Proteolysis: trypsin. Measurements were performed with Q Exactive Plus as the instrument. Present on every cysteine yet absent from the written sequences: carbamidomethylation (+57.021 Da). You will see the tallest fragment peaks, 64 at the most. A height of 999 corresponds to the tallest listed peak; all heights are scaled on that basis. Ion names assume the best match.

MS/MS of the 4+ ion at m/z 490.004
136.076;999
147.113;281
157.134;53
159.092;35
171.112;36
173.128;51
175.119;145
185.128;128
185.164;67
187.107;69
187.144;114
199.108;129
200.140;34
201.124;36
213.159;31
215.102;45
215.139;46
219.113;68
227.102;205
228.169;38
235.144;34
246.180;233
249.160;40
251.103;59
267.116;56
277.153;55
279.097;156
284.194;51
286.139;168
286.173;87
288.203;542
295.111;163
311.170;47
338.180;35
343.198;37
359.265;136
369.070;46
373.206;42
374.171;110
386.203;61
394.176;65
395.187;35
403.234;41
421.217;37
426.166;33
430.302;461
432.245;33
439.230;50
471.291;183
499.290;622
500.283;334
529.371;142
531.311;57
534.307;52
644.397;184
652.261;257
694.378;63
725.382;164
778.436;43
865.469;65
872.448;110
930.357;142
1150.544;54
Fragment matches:
ion	m/z
imm. Y	136.08
y1	147.11
int. AL-CO	157.13
int. GI	171.11
int. AL	185.13
int. LV-CO	185.16
int. DV-CO	187.11
int. PE-CO	199.11
b2	200.14
int. LV	213.16
int. DV	215.10
int. PE	227.10
y2-H2O	228.17
y2	246.18
int. YD-CO	251.10
int. YD	279.10
int. VAL	284.19
int. DVA	286.14
b3-H2O	311.17
y3	359.27
int. PEF	374.17
b4	386.20
int. FYD	426.17
y4	430.30
a5	471.29
b5	499.29
y5	529.37
y6	644.40
int. PEFYD	652.26
b7	725.38
b8	872.45
b10	1150.54
Ranking: {"KAEGIPEFYDYDVALVK": "99%"}
Chemical formula: C92H137N19O28 | Calculated monoisotopic mass: 1955.9880 Da | Precursor neutral mass: 1955.987 Da | Order taken from the database: K1-A2, E3-G4, P6-E7, Y9-D10